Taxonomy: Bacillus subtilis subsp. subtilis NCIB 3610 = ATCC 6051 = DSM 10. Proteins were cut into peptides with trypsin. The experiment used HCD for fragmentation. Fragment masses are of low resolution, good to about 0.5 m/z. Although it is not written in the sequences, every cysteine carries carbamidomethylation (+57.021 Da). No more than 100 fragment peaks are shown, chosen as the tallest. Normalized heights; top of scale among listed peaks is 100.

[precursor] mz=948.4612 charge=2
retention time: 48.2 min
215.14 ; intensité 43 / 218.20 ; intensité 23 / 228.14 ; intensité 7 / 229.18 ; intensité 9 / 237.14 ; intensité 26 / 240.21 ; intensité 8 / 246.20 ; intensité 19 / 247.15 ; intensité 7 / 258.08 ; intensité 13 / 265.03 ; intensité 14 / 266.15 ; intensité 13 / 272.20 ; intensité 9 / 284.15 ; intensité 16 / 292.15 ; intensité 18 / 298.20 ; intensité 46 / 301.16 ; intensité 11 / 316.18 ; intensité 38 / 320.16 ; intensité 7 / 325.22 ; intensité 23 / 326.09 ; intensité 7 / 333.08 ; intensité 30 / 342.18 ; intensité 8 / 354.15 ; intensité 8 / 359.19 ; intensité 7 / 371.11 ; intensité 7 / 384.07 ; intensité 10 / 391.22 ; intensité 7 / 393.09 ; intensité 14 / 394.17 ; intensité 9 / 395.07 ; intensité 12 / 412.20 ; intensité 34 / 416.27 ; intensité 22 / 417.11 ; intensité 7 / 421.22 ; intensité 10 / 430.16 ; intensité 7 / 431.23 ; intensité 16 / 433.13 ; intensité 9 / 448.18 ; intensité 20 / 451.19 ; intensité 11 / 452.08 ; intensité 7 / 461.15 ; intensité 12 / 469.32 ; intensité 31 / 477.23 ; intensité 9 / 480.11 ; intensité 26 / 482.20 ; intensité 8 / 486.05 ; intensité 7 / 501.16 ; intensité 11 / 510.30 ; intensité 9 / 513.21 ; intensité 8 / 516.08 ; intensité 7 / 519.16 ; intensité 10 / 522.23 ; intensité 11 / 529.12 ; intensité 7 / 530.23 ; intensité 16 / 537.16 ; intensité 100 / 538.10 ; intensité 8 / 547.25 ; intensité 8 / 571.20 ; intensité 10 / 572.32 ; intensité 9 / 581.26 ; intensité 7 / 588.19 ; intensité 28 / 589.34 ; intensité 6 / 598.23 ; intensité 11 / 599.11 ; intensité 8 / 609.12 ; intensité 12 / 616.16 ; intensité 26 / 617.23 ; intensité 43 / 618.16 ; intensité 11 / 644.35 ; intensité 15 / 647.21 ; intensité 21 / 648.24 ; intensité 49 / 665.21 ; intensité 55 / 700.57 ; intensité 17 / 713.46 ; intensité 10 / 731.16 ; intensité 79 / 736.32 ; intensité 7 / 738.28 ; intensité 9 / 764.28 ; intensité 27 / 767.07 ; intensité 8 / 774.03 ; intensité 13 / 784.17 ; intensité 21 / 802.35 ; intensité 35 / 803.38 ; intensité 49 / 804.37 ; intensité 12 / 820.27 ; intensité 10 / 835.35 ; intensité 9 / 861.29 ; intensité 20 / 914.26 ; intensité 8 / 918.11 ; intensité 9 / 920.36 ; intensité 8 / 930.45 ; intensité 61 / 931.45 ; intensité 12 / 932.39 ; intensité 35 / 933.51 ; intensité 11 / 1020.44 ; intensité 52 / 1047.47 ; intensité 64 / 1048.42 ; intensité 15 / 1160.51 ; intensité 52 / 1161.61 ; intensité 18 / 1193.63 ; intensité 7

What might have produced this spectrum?
TLTYQELDEWSNGIAR, probability 99%

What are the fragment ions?
215.14  b2
228.14  y2-H2O
246.20  y2
298.20  b3-H2O
316.18  b3
342.18  y3-NH3
359.19  y3
416.27  y4
417.11  y4 isotope
451.19  a4
461.15  b4-H2O
513.21  y5-NH3
530.23  y5
617.23  y6
618.16  y6 isotope
736.32  b6
803.38  y7
804.37  y7 isotope
932.39  y8
933.51  y8 isotope
1047.47  y9
1048.42  y9 isotope
1160.51  y10
1161.61  y10 isotope

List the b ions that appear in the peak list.
b2, b3 and b6.